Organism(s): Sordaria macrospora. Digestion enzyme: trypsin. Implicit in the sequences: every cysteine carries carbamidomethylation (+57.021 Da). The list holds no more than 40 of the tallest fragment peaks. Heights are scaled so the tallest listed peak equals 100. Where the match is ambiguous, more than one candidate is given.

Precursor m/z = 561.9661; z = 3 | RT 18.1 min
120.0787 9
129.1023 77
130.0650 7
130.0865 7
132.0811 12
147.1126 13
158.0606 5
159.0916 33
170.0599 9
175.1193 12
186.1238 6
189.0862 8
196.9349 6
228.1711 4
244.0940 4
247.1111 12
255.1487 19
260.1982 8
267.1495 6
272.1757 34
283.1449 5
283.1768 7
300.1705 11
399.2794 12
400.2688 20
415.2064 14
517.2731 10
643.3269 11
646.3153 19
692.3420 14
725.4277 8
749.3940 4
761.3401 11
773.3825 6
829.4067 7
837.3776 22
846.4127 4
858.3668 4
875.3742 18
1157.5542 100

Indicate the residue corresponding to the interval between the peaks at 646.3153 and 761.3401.
The step is 115.0248; aspartate (D) has residue mass 115.0269 and matches it.

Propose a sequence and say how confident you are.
{"WLVKPGKNDEENVR": 0.99}

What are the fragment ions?
Imm-W = 159.0916, y1 = 175.1193, int(GK) = 186.1238, int(VK) = 228.1711, int(EN) = 244.0940, a2 = 272.1757, int(KPG) = 283.1768, b2 = 300.1705, y4 = 517.2731, y11++ = 643.3269, y5 = 646.3153, y6 = 761.3401, y7-NH3 = 858.3668, y7 = 875.3742, y10 = 1157.5542

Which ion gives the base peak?
The signal at m/z 1157.5542 corresponds to y10, namely the last 10 residues (PGKNDEENVR), charge 1+.

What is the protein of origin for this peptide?
Amidohydrolase 3 domain-containing protein (SMACR_01410, A0A8S8ZXU6), residues 273 to 286.

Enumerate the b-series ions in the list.
b2.

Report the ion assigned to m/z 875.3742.
m/z 875.3742 corresponds to y7, i.e. the last 7 residues (NDEENVR), charge 1+.